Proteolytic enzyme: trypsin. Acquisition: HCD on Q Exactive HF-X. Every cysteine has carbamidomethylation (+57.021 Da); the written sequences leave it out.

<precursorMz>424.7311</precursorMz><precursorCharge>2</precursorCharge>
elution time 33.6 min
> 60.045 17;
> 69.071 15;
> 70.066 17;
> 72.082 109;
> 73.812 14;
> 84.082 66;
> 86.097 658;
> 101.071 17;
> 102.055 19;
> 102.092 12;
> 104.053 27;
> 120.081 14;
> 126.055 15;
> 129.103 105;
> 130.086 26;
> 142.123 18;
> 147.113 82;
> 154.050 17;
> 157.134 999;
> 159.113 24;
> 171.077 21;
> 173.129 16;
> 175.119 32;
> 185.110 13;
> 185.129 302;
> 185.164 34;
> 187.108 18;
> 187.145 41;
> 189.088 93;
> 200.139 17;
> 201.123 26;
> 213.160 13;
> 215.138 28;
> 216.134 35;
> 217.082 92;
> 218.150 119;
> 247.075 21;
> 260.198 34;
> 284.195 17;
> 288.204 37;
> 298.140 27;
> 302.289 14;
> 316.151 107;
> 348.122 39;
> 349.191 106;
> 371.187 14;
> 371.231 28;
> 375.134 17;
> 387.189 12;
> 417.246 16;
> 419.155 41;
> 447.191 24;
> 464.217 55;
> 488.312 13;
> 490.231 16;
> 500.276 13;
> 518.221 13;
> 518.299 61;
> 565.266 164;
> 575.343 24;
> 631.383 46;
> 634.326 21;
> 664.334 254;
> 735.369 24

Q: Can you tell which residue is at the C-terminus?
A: Lysine, K.

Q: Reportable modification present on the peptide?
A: No modification to report.

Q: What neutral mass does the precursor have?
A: Subtract 1.00728 from the m/z and multiply the result by 2: 847.448 Da.

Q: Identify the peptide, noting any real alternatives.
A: AIVTDMAK, probability 0.99

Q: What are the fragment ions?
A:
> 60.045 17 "?";
> 69.071 15 "?";
> 70.066 17 "?";
> 72.082 109 "imm V";
> 73.812 14 "?";
> 84.082 66 "imm K-NH3";
> 86.097 658 "imm L/I";
> 101.071 17 "?";
> 102.055 19 "?";
> 102.092 12 "?";
> 104.053 27 "imm M";
> 120.081 14 "?";
> 126.055 15 "?";
> 129.103 105 "y1-H2O";
> 130.086 26 "y1-NH3";
> 142.123 18 "?";
> 147.113 82 "y1";
> 154.050 17 "?";
> 157.134 999 "a2";
> 159.113 24 "?";
> 171.077 21 "?";
> 173.129 16 "?";
> 175.119 32 "?";
> 185.110 13 "?";
> 185.129 302 "b2";
> 185.164 34 "int IV-CO";
> 187.108 18 "?";
> 187.145 41 "?";
> 189.088 93 "int TD-CO";
> 200.139 17 "y2-H2O";
> 201.123 26 "y2-NH3";
> 213.160 13 "int IV";
> 215.138 28 "?";
> 216.134 35 "?";
> 217.082 92 "int TD";
> 218.150 119 "y2";
> 247.075 21 "int DM";
> 260.198 34 "?";
> 284.195 17 "b3";
> 288.204 37 "?";
> 298.140 27 "int VTD-H2O";
> 302.289 14 "?";
> 316.151 107 "int VTD";
> 348.122 39 "int TDM";
> 349.191 106 "y3";
> 371.187 14 "?";
> 371.231 28 "?";
> 375.134 17 "?";
> 387.189 12 "?";
> 417.246 16 "?";
> 419.155 41 "?";
> 447.191 24 "y4-NH3";
> 464.217 55 "y4";
> 488.312 13 "?";
> 490.231 16 "?";
> 500.276 13 "b5";
> 518.221 13 "?";
> 518.299 61 "?";
> 565.266 164 "y5";
> 575.343 24 "?";
> 631.383 46 "?";
> 634.326 21 "?";
> 664.334 254 "y6";
> 735.369 24 "?"

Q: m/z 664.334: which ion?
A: m/z 664.334 is assigned as y6, that is, the last 6 residues (VTDMAK), charge 1+.

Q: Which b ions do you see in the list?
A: b2, b3 and b5.

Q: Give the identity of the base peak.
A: The signal at m/z 157.134 corresponds to a2, namely the first 2 residues (AI), charge 1+, minus CO.

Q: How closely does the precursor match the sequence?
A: Referenced to the computed m/z of 424.7309, the error is +0.4 ppm.